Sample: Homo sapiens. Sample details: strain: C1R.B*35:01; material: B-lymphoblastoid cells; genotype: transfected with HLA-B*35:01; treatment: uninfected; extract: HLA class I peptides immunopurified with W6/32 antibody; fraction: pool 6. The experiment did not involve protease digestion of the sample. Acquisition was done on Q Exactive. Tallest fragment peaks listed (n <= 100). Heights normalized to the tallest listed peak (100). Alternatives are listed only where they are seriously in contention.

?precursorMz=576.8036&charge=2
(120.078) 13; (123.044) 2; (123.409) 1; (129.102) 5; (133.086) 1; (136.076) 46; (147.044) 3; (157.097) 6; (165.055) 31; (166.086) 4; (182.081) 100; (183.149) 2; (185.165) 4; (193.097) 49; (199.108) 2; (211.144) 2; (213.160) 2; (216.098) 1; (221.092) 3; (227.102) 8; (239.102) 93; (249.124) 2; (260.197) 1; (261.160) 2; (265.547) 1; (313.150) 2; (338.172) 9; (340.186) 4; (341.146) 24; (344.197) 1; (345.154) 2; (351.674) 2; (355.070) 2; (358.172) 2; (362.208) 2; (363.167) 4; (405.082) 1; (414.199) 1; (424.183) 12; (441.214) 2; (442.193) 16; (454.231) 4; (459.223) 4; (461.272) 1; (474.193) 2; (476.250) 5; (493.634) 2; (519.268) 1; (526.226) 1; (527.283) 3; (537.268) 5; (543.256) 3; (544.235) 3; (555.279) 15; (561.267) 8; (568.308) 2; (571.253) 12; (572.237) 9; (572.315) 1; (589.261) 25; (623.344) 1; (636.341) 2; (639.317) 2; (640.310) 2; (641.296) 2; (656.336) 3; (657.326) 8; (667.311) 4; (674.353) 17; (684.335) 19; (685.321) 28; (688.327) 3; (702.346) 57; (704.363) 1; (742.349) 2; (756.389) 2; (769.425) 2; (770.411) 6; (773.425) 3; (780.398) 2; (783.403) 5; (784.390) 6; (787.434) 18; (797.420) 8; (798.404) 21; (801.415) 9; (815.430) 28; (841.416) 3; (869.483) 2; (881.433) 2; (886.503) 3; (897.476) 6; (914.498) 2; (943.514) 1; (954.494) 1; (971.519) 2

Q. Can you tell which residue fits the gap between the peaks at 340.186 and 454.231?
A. Delta = 114.045; match: asparagine (N) (residue mass 114.043).

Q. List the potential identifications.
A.
1. LPENTFIVGY, 99%

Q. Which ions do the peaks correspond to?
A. 182.081 (y1) | 239.102 (y2) | 702.346 (b6) | 136.076 (immonium Y) | 815.430 (b7) | 685.321 (b6-NH3) | 589.261 (internal-PENTF) | 341.146 (internal-PEN) | 798.404 (b7-NH3) | 684.335 (b6-H2O) | 787.434 (a7) | 674.353 (a6) | 442.193 (internal-PENT) | 555.279 (b5) | 338.172 (y3) | 797.420 (b7-H2O) | 227.102 (internal-PE) | 897.476 (b8-NH3) | 157.097 (internal-VG) | 476.250 (internal-NTFI) | 537.268 (b5-H2O) | 129.102 (internal-VG-CO) | 185.165 (internal-IV-CO) | 454.231 (b4) | 363.167 (internal-NTF) | 340.186 (b3) | 221.092 (y2-H2O) | 886.503 (a8) | 527.283 (a5) | 261.160 (internal-FI) | 211.144 (b2) | 362.208 (internal-TFI) | 213.160 (internal-IV) | 914.498 (b8) | 183.149 (a2) | 971.519 (b9) | 199.108 (internal-PE-CO) | 345.154 (internal-NTF-H2O) | 249.124 (internal-TF) | 216.098 (internal-NT) | 954.494 (b9-NH3) | 344.197 (internal-TFI-H2O)

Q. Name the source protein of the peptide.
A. Glucose-6-phosphate 1-dehydrogenase (G6PD, P11413), residues 61 to 70.

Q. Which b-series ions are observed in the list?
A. b2, b3, b4, b5, b6, b7, b8 and b9.

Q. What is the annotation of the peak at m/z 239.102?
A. That's y2 at m/z 239.102, in other words the last 2 residues (GY), charge 1+.